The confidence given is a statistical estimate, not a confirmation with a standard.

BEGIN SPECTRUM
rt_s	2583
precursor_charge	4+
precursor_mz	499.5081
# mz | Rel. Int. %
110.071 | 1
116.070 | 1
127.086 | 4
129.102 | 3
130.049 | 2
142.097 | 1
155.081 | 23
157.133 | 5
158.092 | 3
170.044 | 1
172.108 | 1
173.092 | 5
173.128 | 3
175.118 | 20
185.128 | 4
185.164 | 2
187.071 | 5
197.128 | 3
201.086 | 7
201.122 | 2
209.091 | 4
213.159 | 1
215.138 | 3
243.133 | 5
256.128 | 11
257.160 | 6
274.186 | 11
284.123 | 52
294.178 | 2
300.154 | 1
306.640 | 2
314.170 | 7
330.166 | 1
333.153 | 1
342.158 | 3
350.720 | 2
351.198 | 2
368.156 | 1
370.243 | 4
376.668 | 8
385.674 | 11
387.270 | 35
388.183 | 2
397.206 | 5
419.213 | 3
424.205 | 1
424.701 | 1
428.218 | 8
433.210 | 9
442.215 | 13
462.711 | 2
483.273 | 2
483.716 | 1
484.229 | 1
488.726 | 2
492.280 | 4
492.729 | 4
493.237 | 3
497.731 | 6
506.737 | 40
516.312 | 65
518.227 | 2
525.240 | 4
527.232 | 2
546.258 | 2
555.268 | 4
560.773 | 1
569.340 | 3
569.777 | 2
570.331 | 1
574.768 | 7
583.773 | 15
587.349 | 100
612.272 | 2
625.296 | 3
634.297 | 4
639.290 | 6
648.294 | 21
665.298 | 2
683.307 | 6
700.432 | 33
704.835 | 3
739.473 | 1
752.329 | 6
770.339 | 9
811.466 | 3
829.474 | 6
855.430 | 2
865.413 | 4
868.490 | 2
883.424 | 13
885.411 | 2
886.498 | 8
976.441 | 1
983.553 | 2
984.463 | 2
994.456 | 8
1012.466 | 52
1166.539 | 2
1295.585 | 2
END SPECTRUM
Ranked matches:
1) KGSDHSASLEPGELAELVR 0.99
Backbone bonds with an ion: 15 of 18 | Source protein: N-acetylneuraminate-9-phosphate synthase (NANS, Q9NR45) | Organism: Homo sapiens
Fragment assignments: 587.35: y(5), 516.31: y(4), 284.12: internal EPG, 1012.47: b(10), 506.74: b(10) 2+, 387.27: y(3), 700.43: y(6), 155.08: internal PG, 648.29: b(13) 2+, 175.12: y(1), 583.77: b(12) 2+, 883.42: b(9), 442.22: b(9) 2+, 256.13: b(3)-NH3, 274.19: y(2), 385.67: b(8) 2+, 433.21: b(9)-H2O 2+, 770.34: b(8), 886.50: y(8), 376.67: b(8)-H2O 2+, 994.46: b(10)-H2O, 201.09: internal AE, 574.77: b(12)-H2O 2+, 314.17: internal ELA, 829.47: y(7), 683.31: b(7), 257.16: y(2)-NH3, 497.73: b(10)-H2O 2+, 752.33: b(8)-H2O, 639.29: b(13)-H2O 2+, 187.07: internal GE, 397.21: internal LEPG, 157.13: internal LA-CO, 173.09: internal AE-CO, 243.13: internal LE, 555.27: b(11) 2+, 185.13: internal LA, 865.41: b(9)-H2O, 525.24: b(5), 492.28: y(9) 2+, 127.09: internal PG-CO, 370.24: y(3)-NH3, 215.14: internal LE-CO, 173.13: internal SL-CO, 342.16: b(7) 2+, 569.34: y(5)-H2O, 704.84: b(14) 2+, 158.09: y(1)-NH3, 811.47: y(7)-H2O, 612.27: b(6), 1295.59: b(13), 868.49: y(8)-H2O, 1166.54: b(12), 983.55: y(9), 483.27: y(9)-H2O 2+, 201.12: internal SL, 350.72: y(6) 2+, 665.30: b(7)-H2O, 294.18: y(5) 2+, 185.16: internal LV-CO, 388.18: b(4), 855.43: a(9), 306.64: b(6) 2+, 546.26: b(11)-H2O 2+, 213.16: internal LV, 333.15: b(7)-H2O 2+, 330.17: internal SLE, 110.07: immonium H, 300.15: internal GEL

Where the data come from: Sample species: Homo sapiens. Fragmentation by HCD.